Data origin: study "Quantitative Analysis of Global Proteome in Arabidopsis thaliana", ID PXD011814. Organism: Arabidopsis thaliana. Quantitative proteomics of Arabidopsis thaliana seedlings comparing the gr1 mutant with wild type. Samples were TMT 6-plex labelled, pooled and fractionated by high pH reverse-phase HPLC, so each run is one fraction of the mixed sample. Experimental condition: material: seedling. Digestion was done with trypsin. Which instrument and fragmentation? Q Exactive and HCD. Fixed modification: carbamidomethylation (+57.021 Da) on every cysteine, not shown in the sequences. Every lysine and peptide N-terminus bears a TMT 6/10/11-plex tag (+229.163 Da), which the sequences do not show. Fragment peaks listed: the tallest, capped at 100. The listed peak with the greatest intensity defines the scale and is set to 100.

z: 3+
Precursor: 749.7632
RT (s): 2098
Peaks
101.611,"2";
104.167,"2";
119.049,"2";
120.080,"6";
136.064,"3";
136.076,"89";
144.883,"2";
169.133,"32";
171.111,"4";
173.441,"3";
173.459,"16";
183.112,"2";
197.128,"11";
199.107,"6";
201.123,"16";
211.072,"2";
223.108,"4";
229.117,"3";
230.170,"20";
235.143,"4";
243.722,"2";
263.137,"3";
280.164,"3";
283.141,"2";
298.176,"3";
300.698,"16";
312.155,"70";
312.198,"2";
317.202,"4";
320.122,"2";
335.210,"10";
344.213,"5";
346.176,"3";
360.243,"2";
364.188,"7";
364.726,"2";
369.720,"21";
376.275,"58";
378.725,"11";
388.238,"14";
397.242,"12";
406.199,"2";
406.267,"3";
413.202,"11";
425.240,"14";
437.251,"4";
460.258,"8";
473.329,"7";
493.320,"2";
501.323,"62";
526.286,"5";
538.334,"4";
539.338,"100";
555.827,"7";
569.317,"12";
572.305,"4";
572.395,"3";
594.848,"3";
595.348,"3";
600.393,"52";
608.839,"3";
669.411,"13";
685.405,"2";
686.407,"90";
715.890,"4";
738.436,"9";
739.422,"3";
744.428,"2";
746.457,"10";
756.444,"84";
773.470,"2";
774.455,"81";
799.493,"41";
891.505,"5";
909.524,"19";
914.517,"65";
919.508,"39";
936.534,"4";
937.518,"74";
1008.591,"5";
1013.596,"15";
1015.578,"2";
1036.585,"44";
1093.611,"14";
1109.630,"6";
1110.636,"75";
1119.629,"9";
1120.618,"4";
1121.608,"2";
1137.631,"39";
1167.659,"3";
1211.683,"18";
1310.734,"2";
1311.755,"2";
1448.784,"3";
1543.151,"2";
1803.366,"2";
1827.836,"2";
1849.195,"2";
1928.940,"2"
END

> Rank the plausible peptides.
SALVSSYVTPVDLFYK
Probability correct: 99%

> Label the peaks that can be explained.
120.080 = imm(F), 136.076 = imm(Y), 169.133 = int(PV-CO), 171.111 = int(TP-CO), 183.112 = int(VT-H2O), 197.128 = int(PV), 199.107 = int(TP), 201.123 = int(VT), 229.117 = int(DL), 230.170 = intact tag, 235.143 = int(YV-CO), 263.137 = int(YV), 280.164 = int(VTP-H2O), 298.176 = int(VTP), 312.155 = int(PVD), 317.202 = b1, 346.176 = int(YVT-H2O), 360.243 = a2, 364.188 = int(YVT), 376.275 = y1, 388.238 = b2, 397.242 = int(VTPV), 413.202 = int(TPVD), 425.240 = int(PVDL), 473.329 = a3, 501.323 = b3, 539.338 = y2, 555.827 = y7(2+), 572.305 = int(PVDLF), 572.395 = a4, 600.393 = b4, 669.411 = b5-H2O, 686.407 = y3, 746.457 = a6, 756.444 = b6-H2O, 774.455 = b6, 799.493 = y4, 909.524 = a7, 914.517 = y5, 919.508 = b7-H2O, 937.518 = b7, 1008.591 = a8, 1013.596 = y6, 1036.585 = b8, 1093.611 = y7-NH3, 1110.636 = y7, 1119.629 = b9-H2O, 1137.631 = b9, 1211.683 = y8, 1448.784 = b12

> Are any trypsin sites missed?
The peptide contains none.

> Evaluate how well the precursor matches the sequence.
The computed m/z is 749.7607; the error is therefore +3.3 ppm.